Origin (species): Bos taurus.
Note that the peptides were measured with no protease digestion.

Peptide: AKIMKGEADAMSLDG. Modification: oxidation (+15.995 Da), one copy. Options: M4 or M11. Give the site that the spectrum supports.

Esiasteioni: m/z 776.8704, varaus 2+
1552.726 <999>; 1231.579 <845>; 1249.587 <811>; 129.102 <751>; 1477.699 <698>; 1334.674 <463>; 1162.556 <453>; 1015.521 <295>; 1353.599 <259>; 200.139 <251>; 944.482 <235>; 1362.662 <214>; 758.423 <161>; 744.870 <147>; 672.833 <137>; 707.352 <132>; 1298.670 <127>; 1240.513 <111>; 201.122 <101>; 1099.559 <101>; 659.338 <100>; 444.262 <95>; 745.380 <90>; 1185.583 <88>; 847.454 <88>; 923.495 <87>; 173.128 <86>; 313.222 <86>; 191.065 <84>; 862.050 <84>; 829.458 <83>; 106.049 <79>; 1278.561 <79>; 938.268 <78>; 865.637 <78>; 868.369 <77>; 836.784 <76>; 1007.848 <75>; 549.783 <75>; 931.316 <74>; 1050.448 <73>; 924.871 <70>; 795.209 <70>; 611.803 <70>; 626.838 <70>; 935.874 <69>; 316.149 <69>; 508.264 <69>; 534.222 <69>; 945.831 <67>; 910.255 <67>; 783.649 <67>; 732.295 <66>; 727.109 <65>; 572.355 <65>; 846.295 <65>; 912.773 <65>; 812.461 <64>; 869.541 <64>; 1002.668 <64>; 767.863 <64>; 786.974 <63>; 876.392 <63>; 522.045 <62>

There is a fit between b7 at 758.423, b9 at 944.482 and b10 at 1015.521 and M11, and none between b7 at 758.423, b9 at 944.482 and b10 at 1015.521 and M4. The peptide is AKIMKGEADAM[Oxidation]SLDG, with the modification on M11.

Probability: 0.99
Annotated peaks: 191.065 y2 | 1240.513 y12 | 1353.599 y13 | 200.139 b2 | 313.222 b3 | 444.262 b4 | 572.355 b5 | 758.423 b7 | 829.458 b8 | 944.482 b9 | 1015.521 b10 | 508.264 b10++ | 1162.556 b11 | 1249.587 b12 | 1362.662 b13 | 1477.699 b14 | 1185.583 b12-CH4SO | 1231.579 b12-H2O | 1298.670 b13-CH4SO | 672.833 b13-H2O++ | 1334.674 a13 | 744.870 precursor-CH4SO++ | 767.863 precursor-H2O++ | 1552.726 precursor | 173.128 int SL-CO | 201.122 int SL | 316.149 int SLD